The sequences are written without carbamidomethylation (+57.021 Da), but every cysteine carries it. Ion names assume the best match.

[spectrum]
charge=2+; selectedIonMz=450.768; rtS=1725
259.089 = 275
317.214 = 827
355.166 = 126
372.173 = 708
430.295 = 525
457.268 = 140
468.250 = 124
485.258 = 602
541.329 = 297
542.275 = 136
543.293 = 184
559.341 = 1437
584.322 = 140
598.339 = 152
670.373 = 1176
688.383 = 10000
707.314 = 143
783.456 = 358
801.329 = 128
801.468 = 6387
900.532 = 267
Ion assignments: 317.214 is y3+, 430.295 is y4+, 559.341 is y5+, 688.383 is y6+, 801.468 is y7+, 584.322 is b5+, 541.329 is y5-H2O+, 670.373 is y6-H2O+, 783.456 is y7-H2O+, 900.532 is p+, 259.089 is EE internal, 372.173 is LEE internal, 485.258 is LEEL internal
Candidate: VLEELLGK, 0.99
Modified residues: none
Formula: C41H73N9O13
Calculated mass: 899.5328 Da
Share of listed intensity explained: 95%
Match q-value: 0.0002
Protein: Elongation factor 3 (PDIGIT_LOCUS7130, A0A9W4UFS0)
Taxon: Periconia digitata
Neutral mass: 899.521 Da

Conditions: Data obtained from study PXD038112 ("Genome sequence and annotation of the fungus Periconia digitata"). Taxon: Periconia digitata. Enzyme used for proteolysis: trypsin. Data acquired on timsTOF Pro.